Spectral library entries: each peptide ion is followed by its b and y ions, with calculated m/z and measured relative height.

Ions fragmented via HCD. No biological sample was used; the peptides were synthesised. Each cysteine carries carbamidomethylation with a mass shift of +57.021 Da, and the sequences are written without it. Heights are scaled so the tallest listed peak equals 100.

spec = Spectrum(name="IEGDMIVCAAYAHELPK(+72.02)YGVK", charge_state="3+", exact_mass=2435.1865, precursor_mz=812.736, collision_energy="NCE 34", mz=np.array([147.113, 243.134, 246.181, 300.155, 303.203, 415.182, 466.266, 546.223, 724.383, 759.901, 763.435, 876.519, 1005.562, 1069.026, 1142.620, 1213.658, 1376.721, 1447.758, 1518.795]), int=np.array([45, 77, 9, 12, 24, 28, 25, 14, 7, 10, 100, 25, 33, 11, 53, 40, 30, 26, 24]), annotation=["y1", "b2", "y2", "b3", "y3", "b4", "y4", "b5", "y12++", "y13++", "y6", "y7", "y8", "y18++", "y9", "y10", "y11", "y12", "y13"])

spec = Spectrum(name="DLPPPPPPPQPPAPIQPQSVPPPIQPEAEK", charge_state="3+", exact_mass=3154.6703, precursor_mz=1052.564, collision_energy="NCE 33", mz=np.array([147.113, 229.118, 326.171, 347.193, 423.224, 504.772, 520.277, 553.298, 573.288, 617.329, 701.346, 758.904, 814.430, 879.475, 908.488, 911.483, 1008.536, 1036.546, 1060.573, 1105.589, 1204.657, 1291.689, 1516.801]), int=np.array([7, 5, 6, 2, 2, 8, 2, 18, 13, 2, 3, 2, 2, 14, 6, 11, 16, 3, 2, 100, 4, 5, 8]), annotation=["y1", "b2", "b3", "y3", "b4", "y9++", "b5", "y10++", "y5", "b6", "y6", "y14++", "y7", "y16++", "b9", "y8", "y9", "b10", "y20++", "y10", "y11", "y12", "y14"])

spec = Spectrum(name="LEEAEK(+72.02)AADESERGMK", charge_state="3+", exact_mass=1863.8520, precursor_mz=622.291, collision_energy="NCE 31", mz=np.array([147.113, 243.134, 278.153, 335.175, 372.177, 386.690, 422.208, 476.214, 491.276, 511.732, 547.251, 572.256, 620.318, 647.309, 711.830, 747.349, 811.870, 836.393, 843.409, 876.391, 951.420, 1022.457, 1093.494, 1158.516, 1293.610]), int=np.array([66, 100, 1, 13, 11, 2, 9, 7, 14, 15, 24, 3, 10, 13, 22, 52, 75, 18, 11, 39, 37, 59, 22, 1, 3]), annotation=["y1", "b2", "y2", "y3", "b3", "b6++", "b7++", "y8++", "y4", "y9++", "y10++", "b5", "y5", "y11++", "y12++", "y13++", "y14++", "y7", "b7", "y15++", "y8", "y9", "y10", "b10", "y11"])

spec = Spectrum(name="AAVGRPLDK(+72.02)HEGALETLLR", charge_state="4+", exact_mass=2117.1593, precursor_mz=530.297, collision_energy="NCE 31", mz=np.array([143.081, 175.119, 201.147, 242.150, 251.671, 288.203, 299.171, 401.287, 416.223, 435.230, 455.272, 458.909, 501.285, 502.335, 555.305, 559.309, 569.814, 623.831, 626.346, 631.377, 652.341, 659.369, 665.409, 669.872, 683.048, 687.860, 727.386, 744.461, 780.436, 808.923, 815.499, 832.454, 859.447, 872.520, 910.505, 939.016, 980.552, 1001.563, 1138.621]), int=np.array([70, 30, 3, 2, 4, 27, 1, 18, 2, 4, 2, 1, 1, 41, 2, 5, 12, 8, 39, 35, 20, 100, 1, 32, 33, 33, 2, 26, 4, 4, 6, 9, 2, 35, 3, 4, 3, 30, 3]), annotation=["b2", "y1", "y3++", "b3", "y4++", "y2", "b4", "y3", "b11+++", "b12+++", "b5", "b13+++", "y9++", "y4", "y14+++", "b10++", "y10++", "b11++", "y16+++", "y5", "b12++", "y17+++", "b7", "y11++", "y18+++", "b13++", "y12++", "y6", "b8", "b15++", "y7", "y14++", "b16++", "y8", "y15++", "y16++", "b9", "y9", "y10"])

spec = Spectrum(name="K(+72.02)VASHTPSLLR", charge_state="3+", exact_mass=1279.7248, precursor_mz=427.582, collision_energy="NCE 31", mz=np.array([175.119, 288.203, 293.190, 298.164, 300.192, 343.713, 348.687, 371.229, 401.287, 455.759, 458.261, 488.319, 491.277, 540.812, 585.372, 595.320, 686.420, 696.367, 823.478, 880.452]), int=np.array([80, 17, 42, 47, 51, 4, 15, 4, 8, 4, 8, 30, 24, 15, 100, 18, 23, 6, 3, 1]), annotation=["y1", "y2", "y5++", "b5++", "b2", "y6++", "b6++", "b3", "y3", "y8++", "b4", "y4", "y9++", "y10++", "y5", "b5", "y6", "b6", "y7", "b8"])

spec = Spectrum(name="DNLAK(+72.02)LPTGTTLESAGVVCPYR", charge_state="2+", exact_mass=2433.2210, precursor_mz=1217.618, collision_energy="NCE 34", mz=np.array([175.119, 230.077, 343.161, 414.198, 435.235, 614.314, 757.391]), int=np.array([78, 62, 100, 56, 33, 56, 32]), annotation=["y1", "b2", "b3", "b4", "y3", "b5", "b14++"])

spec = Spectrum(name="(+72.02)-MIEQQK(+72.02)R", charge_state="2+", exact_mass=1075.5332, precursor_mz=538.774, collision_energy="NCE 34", mz=np.array([175.119, 204.069, 316.180, 317.153, 375.235, 446.196, 503.294, 631.352, 702.313, 760.395, 873.479]), int=np.array([35, 8, 1, 15, 15, 3, 29, 58, 1, 100, 31]), annotation=["y1", "b1", "y4++", "b2", "y2", "b3", "y3", "y4", "b5", "y5", "y6"])

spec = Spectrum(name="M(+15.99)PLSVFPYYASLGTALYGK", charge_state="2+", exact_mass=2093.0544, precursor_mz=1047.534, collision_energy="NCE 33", mz=np.array([147.113, 204.134, 245.095, 358.180, 367.198, 445.212, 480.282, 544.280, 551.319, 652.366, 691.348, 709.388, 775.898, 788.401, 822.472, 909.504, 951.464, 980.541, 1143.604, 1306.668, 1385.681, 1403.721, 1550.789, 1649.857, 1736.889]), int=np.array([12, 18, 72, 79, 41, 24, 25, 11, 17, 11, 12, 41, 4, 4, 19, 31, 7, 29, 23, 11, 9, 100, 46, 7, 11]), annotation=["y1", "y2", "b2", "b3", "y3", "b4", "y4", "b5", "y5", "y6", "b6", "y7", "y14++", "b7", "y8", "y9", "b8", "y10", "y11", "y12", "b12", "y13", "y14", "y15", "y16"])

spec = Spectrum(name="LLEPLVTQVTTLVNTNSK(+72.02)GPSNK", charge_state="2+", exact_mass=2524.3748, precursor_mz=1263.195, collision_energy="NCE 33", mz=np.array([147.113, 227.175, 445.241, 502.262, 566.355, 702.378, 789.410, 903.453, 1004.501, 1118.544, 1217.612, 1330.696, 1532.792, 1631.860, 1860.966]), int=np.array([35, 32, 41, 100, 26, 62, 67, 39, 28, 93, 53, 33, 50, 29, 32]), annotation=["y1", "b2", "y4", "y5", "b5", "y6", "y7", "y8", "y9", "y10", "y11", "y12", "y14", "y15", "y17"])

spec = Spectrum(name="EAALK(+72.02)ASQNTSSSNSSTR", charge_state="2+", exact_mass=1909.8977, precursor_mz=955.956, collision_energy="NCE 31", mz=np.array([175.119, 201.087, 272.124, 276.167, 363.199, 450.231, 520.734, 564.274, 585.324, 651.306, 656.361, 663.798, 738.338, 743.393, 763.856, 820.398, 825.370, 871.452, 891.435, 926.417, 985.495, 1040.460, 1168.519, 1255.551, 1326.588, 1461.682, 1526.704, 1639.788, 1710.825]), int=np.array([16, 16, 64, 5, 11, 6, 1, 12, 24, 14, 13, 1, 18, 1, 4, 1, 32, 1, 7, 30, 4, 47, 24, 81, 100, 1, 23, 6, 1]), annotation=["y1", "b2", "b3", "y2", "y3", "y4", "y10++", "y5", "b5", "y6", "b6", "y13++", "y7", "b7", "y14++", "y15++", "y8", "b8", "y17++", "y9", "b9", "y10", "y11", "y12", "y13", "b14", "y14", "y15", "y16"])

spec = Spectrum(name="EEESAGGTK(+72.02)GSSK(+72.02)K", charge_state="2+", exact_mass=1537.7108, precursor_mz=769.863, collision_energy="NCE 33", mz=np.array([147.113, 259.092, 578.314, 778.430, 879.478, 936.500, 993.521, 1064.558, 1151.590]), int=np.array([21, 27, 51, 25, 17, 50, 100, 38, 32]), annotation=["y1", "b2", "y5", "y6", "y7", "y8", "y9", "y10", "y11"])

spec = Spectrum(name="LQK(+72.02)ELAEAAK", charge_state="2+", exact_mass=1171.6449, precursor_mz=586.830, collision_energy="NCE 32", mz=np.array([147.113, 218.150, 242.150, 289.187, 342.700, 418.230, 442.266, 442.740, 466.258, 489.267, 530.288, 571.309, 602.351, 684.393, 731.393, 755.430, 931.509, 955.509]), int=np.array([31, 22, 71, 28, 1, 19, 18, 1, 7, 26, 19, 2, 32, 1, 41, 1, 100, 1]), annotation=["y1", "y2", "b2", "y3", "b5++", "y4", "b3", "b7++", "y8++", "y5", "y9++", "b4", "y6", "b5", "y7", "b6", "y8", "b8"])